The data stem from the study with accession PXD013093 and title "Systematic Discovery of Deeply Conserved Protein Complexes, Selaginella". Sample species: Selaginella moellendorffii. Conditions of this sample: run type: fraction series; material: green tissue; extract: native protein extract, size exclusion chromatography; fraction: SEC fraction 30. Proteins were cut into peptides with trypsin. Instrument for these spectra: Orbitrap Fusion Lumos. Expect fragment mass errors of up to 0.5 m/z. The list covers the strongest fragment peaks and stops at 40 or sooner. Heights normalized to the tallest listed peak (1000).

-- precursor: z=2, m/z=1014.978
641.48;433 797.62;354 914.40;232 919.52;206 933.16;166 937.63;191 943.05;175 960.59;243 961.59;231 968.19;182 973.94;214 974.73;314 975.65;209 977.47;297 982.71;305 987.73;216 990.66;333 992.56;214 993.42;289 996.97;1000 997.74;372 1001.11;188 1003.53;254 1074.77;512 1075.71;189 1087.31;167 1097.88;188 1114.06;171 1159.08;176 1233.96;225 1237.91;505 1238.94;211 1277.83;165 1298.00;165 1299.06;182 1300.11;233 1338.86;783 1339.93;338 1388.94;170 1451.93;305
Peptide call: TTVM(ox)ELTYNYGVTEYTK 99%
Modifications: oxidation on M4 | Chemical formula: C90H137N19O32S | Theoretical neutral mass: 2027.9398 Da | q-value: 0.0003 | Observed mass: 2027.941 Da
Peak labels:
641.48;433(y5) 797.62;354(y7) 914.40;232(y15++) 919.52;206(unassigned) 933.16;166(unassigned) 937.63;191(b8-H2O) 943.05;175(unassigned) 960.59;243(y8) 961.59;231(unassigned) 968.19;182(unassigned) 973.94;214(unassigned) 974.73;314(unassigned) 975.65;209(unassigned) 977.47;297(unassigned) 982.71;305(unassigned) 987.73;216(unassigned) 990.66;333(unassigned) 992.56;214(unassigned) 993.42;289(unassigned) 996.97;1000(unassigned) 997.74;372(unassigned) 1001.11;188(unassigned) 1003.53;254(unassigned) 1074.77;512(y9) 1075.71;189(y9 M+1) 1087.31;167(unassigned) 1097.88;188(unassigned) 1114.06;171(unassigned) 1159.08;176(unassigned) 1233.96;225(unassigned) 1237.91;505(y10) 1238.94;211(y10 M+1) 1277.83;165(unassigned) 1298.00;165(unassigned) 1299.06;182(unassigned) 1300.11;233(unassigned) 1338.86;783(y11) 1339.93;338(y11 M+1) 1388.94;170(b12) 1451.93;305(y12)